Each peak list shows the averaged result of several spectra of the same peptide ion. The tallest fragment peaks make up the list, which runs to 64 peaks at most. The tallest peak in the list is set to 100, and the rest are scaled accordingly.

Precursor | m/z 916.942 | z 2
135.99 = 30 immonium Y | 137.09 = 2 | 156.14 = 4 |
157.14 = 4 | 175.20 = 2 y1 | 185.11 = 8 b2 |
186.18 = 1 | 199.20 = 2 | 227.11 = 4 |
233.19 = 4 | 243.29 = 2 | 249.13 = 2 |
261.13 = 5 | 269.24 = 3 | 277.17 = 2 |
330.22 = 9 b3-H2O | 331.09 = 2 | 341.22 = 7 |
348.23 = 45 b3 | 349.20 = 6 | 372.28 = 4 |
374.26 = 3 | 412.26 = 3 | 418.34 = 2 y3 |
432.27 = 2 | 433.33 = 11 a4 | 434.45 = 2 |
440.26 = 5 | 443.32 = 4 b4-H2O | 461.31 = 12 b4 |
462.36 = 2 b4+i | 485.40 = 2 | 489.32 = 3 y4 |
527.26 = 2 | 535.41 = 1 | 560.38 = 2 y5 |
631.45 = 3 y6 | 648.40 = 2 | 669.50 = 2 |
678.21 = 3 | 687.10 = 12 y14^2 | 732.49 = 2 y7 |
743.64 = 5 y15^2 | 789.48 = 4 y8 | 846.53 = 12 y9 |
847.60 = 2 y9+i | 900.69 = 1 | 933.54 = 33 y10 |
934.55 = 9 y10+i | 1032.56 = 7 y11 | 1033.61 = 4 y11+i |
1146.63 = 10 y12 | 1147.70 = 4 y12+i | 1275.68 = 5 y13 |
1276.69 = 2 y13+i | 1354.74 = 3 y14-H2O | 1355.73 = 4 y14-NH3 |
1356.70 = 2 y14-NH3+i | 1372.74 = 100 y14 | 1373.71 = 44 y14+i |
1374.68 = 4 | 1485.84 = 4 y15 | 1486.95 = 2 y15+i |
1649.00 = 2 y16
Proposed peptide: SPYLPENVSGGTAAANER
Match probability: 99%
Mods: none | Chemical formula: C77H121N23O29 | Calculated monoisotopic mass: 1831.8701 Da | Matched intensity: 83% | Bonds covered: 15 of 17 | Order taken from the database: S1-P2, N16-E17

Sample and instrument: The sample was taken from Zea mays. Fragmentation = HCD. Fragment masses are of low resolution, good to about 0.5 m/z.